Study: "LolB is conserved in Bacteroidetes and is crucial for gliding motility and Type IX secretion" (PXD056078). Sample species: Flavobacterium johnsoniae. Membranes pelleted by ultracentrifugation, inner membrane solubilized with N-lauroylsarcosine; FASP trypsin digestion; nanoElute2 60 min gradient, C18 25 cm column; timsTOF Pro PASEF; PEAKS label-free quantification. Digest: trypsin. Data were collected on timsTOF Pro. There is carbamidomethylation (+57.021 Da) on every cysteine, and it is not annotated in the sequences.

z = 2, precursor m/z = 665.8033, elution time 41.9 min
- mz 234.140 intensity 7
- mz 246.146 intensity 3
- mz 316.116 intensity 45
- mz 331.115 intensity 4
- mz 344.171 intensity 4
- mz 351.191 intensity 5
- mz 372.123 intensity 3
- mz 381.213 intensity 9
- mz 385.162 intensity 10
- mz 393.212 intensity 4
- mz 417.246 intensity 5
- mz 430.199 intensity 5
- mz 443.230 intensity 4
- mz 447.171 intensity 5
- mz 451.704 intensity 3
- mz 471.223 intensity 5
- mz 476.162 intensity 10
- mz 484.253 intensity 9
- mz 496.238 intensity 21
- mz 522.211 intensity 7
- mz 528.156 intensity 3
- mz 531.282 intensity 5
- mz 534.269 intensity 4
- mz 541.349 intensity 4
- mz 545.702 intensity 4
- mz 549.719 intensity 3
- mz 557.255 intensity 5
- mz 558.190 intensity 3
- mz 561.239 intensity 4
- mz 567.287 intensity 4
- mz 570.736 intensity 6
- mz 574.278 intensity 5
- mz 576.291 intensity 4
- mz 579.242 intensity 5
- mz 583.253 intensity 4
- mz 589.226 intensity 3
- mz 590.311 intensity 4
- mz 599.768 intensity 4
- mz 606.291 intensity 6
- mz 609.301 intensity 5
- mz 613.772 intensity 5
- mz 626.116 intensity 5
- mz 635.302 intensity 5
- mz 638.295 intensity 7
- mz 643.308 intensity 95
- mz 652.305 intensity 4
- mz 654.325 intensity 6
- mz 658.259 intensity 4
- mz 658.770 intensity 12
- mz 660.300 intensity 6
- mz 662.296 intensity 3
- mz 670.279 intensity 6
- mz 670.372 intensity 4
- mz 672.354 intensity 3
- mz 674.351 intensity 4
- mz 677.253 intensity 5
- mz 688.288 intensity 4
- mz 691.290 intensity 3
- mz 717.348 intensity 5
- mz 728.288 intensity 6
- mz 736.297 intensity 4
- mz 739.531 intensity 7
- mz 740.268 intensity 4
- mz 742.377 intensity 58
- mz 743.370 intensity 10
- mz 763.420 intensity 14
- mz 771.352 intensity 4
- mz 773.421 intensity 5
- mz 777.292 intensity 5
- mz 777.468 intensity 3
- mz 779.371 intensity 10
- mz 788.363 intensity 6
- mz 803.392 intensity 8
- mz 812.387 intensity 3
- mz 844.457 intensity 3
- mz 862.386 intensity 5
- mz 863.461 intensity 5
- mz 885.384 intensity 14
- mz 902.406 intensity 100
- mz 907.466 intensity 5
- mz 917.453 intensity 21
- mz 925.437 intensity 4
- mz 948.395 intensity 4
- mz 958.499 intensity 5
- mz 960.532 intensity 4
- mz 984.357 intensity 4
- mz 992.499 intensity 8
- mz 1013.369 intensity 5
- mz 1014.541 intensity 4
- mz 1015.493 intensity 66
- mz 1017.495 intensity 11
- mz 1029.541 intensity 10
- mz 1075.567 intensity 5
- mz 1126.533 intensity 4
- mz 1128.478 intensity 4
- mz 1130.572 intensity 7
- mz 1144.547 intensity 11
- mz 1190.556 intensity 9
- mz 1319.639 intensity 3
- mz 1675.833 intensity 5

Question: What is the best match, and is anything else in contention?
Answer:
1. GEEICVFDFSK - firm, 99%

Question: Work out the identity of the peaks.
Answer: b3 316.116 | y3 381.213 | y7²⁺ 451.704 | y4 496.238 | b5 589.226 | y5 643.308 | a6 660.300 | b6-H2O 670.279 | b6 688.288 | y6 742.377 | y7-NH3 885.384 | y7 902.406 | y8 1015.493 | y9-H2O 1126.533 | y9 1144.547

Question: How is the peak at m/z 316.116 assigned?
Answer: The peak at m/z 316.116 belongs to b3, i.e. the first 3 residues (GEE), charge 1+.